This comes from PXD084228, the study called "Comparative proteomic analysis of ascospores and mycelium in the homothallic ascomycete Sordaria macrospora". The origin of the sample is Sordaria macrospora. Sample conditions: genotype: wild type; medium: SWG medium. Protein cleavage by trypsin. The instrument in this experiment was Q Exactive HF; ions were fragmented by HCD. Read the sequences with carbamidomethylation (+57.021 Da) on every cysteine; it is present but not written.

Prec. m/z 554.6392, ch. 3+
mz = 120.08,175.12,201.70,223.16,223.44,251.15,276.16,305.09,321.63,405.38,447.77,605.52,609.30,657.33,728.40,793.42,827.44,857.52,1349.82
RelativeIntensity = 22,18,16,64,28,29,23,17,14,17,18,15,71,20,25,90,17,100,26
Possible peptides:
* KREENVIAIGFETR	strong, 90%
PTMs: none
Theoretical neutral mass: 1660.8897 Da
Bonds covered: 4 of 13
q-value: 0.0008
Neutral mass: 1660.896 Da
Order not fixed by the main ion series: K1-N5, V6-I7, A8-I9, G10-E12, T13-R14
Marked peaks:
| m/z | ion |
|---|---|
| 276.16 | y2 |
| 609.30 | y5 |
| 793.42 | y7 |
| 657.33 | b5 |
| 120.08 | imm(F) |